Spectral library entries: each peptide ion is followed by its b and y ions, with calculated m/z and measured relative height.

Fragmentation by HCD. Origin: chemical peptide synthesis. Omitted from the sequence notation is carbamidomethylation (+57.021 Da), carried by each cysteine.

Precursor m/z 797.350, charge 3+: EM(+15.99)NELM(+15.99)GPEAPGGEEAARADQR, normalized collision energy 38
<pre>
175.119[0.14] y1
277.085[0.07] b2
303.178[1.00] y2
391.128[0.05] b3
394.212[0.02] y7^2+
418.204[0.02] y3
458.733[0.03] y8^2+
489.242[0.04] y4
520.171[0.03] b4
551.765[0.02] y10^2+
580.276[0.03] y11^2+
628.803[0.29] y12^2+
633.255[0.02] b5
664.321[0.20] y13^2+
728.842[0.03] y14^2+
777.369[0.17] y15^2+
787.417[0.02] y7
805.880[0.36] y16^2+
879.397[0.06] y17^2+
935.939[0.02] y18^2+
1256.598[0.05] y12
</pre>

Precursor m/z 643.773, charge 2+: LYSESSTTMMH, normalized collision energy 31
<pre>
156.077[0.46] y1
277.155[0.54] b2
287.117[0.33] y2
364.187[0.15] b3
418.158[0.18] y3
462.184[0.01] y8^2+
493.229[0.02] b4
505.700[0.01] y9^2+
519.205[0.15] y4
587.231[0.03] y10^2+
620.253[0.14] y5
707.285[0.22] y6
794.317[0.43] y7
923.360[0.15] y8
1010.392[1.00] y9
1173.455[0.12] y10
</pre>

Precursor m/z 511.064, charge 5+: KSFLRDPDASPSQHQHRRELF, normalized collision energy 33
<pre>
166.086[0.27] y1
216.134[0.05] b2
374.211[0.03] b6^2+
429.241[0.03] y6^2+
478.916[0.26] y11^3+
480.251[0.16] b8^2+
493.270[0.16] y7^2+
515.769[0.13] b9^2+
559.285[0.17] b10^2+
561.799[0.33] y8^2+
602.299[0.08] y15^3+
625.829[0.27] y9^2+
669.345[0.44] y10^2+
717.871[1.00] y11^2+
730.370[0.15] y18^3+
761.387[0.16] y12^2+
796.906[0.09] y13^2+
854.419[0.06] y14^2+
</pre>

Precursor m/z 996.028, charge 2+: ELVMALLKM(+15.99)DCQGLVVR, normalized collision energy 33
<pre>
175.119[0.74] y1
243.134[1.00] b2
274.187[0.14] y2
342.202[0.95] b3
473.243[0.24] b4
543.361[0.20] y5
544.280[0.82] b5
657.364[0.83] b6
667.850[0.24] y11^2+
724.392[0.20] y12^2+
825.430[0.26] y14^2+
831.451[0.79] y7
946.477[0.71] y8
1093.513[0.56] y9
1221.608[0.62] y10
1334.692[0.58] y11
</pre>

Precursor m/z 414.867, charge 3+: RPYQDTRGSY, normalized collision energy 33
<pre>
182.081[0.27] y1
254.161[1.00] b2
417.224[0.48] b3
482.236[0.10] y4
487.744[0.06] b8^2+
531.260[0.08] b9^2+
545.283[0.06] b4
583.283[0.53] y5
660.310[0.13] b5
698.310[0.62] y6
826.369[0.07] y7
</pre>

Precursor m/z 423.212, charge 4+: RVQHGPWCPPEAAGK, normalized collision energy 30
<pre>
147.113[0.22] y1
204.134[0.37] y2
261.151[0.13] b4^2+
275.171[0.36] y3
286.656[0.08] y6^2+
287.821[0.02] b7^3+
289.662[0.34] b5^2+
335.182[0.21] y7^2+
338.188[0.23] b6^2+
341.164[0.04] b8^3+
346.208[0.49] y4
384.235[0.15] b3
431.228[0.36] b7^2+
475.251[0.27] y5
511.243[1.00] b8^2+
521.294[0.34] b4
572.304[0.67] y6
578.316[0.42] b5
669.357[0.42] y7
861.448[0.09] b7
</pre>

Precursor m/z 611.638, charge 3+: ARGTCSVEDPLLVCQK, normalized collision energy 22
<pre>
147.113[0.04] y1
275.171[0.03] y2
317.142[0.03] b6^2+
366.677[0.14] b7^2+
429.249[1.00] y7^2+
431.198[0.24] b8^2+
435.202[0.38] y3
486.763[0.27] y8^2+
488.711[0.41] b9^2+
534.270[0.48] y4
537.238[0.22] b10^2+
546.245[0.03] b5
551.284[0.05] y9^2+
593.780[0.17] b11^2+
633.277[0.22] b6
647.354[0.44] y5
650.322[0.38] b12^2+
699.856[0.15] b13^2+
732.346[0.40] b7
760.439[0.18] y6
803.384[0.04] y14^2+
857.491[0.65] y7
861.388[0.25] b8
972.518[0.40] y8
976.415[0.56] b9
1101.561[0.30] y9
1186.552[0.09] b11
</pre>

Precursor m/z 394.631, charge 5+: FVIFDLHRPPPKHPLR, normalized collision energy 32
<pre>
175.119[0.39] y1
193.132[0.17] y3^2+
247.144[0.18] b2
261.661[0.27] y4^2+
282.177[0.05] y7^3+
288.203[0.19] y2
360.228[0.02] b3
374.235[0.04] y6^2+
385.256[1.00] y3
412.247[0.17] y10^3+
422.761[0.17] y7^2+
449.942[0.25] y11^3+
471.288[0.15] y8^2+
488.285[0.24] y12^3+
522.315[0.37] y4
537.307[0.52] y13^3+
549.338[0.18] y9^2+
575.002[0.05] y14^3+
617.868[0.35] y10^2+
650.410[0.09] y5
674.410[0.34] y11^2+
731.923[0.38] y12^2+
747.462[0.21] y6
805.457[0.12] y13^2+
844.515[0.05] y7
941.568[0.24] y8
</pre>

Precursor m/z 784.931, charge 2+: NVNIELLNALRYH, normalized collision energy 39
<pre>
156.077[0.32] y1
214.119[1.00] b2
319.140[0.17] y2
328.162[0.55] b3
387.206[0.01] y6^2+
441.246[0.10] b4
443.748[0.01] y7^2+
475.241[0.12] y3
500.290[0.01] y8^2+
564.812[0.01] y9^2+
570.288[0.05] b5
588.325[0.11] y4
659.362[0.15] y5
678.375[0.01] y11^2+
683.372[0.02] b6
773.405[0.39] y6
796.456[0.01] b7
886.489[0.39] y7
981.536[0.01] b9
999.573[0.37] y8
1128.616[0.46] y9
1241.700[0.14] y10
1250.722[0.02] b11
1355.743[0.20] y11
</pre>

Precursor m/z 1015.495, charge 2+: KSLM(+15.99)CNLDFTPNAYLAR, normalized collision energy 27
<pre>
175.119[0.36] y1
359.240[0.13] y3
522.303[0.14] y4
804.436[1.00] y7
863.411[0.13] b7
905.484[0.42] y8
951.448[0.21] y16^2+
978.438[0.33] b8
1052.552[0.80] y9
1125.507[0.09] b9
1167.579[0.54] y10
1226.554[0.20] b10
1280.663[0.30] y11
1394.706[0.18] y12
1554.737[0.20] y13
1701.772[0.11] y14
</pre>

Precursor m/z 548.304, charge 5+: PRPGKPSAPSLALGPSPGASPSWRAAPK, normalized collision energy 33
<pre>
147.113[0.13] y1
244.166[0.26] y2
254.161[0.21] b2
315.203[0.03] y3
386.240[0.03] y4
396.230[0.05] b8^2+
408.888[0.45] y12^3+
456.756[0.13] y8^2+
470.249[0.04] y14^3+
488.272[0.10] b10^2+
489.256[0.02] y15^3+
500.272[0.10] y9^2+
535.791[0.11] y10^2+
544.814[0.23] b11^2+
564.301[0.31] y11^2+
580.325[0.70] b19^3+
580.333[0.70] b12^2+
609.336[0.07] b20^3+
612.828[1.00] y12^2+
636.875[0.18] b13^2+
656.344[0.21] y13^2+
665.385[0.55] b14^2+
704.870[0.07] y14^2+
733.381[0.08] y15^2+
757.428[0.08] b16^2+
791.452[0.06] b8
912.505[0.19] y8
913.500[0.10] b20^2+
999.537[0.08] y9
1127.596[0.04] y11
</pre>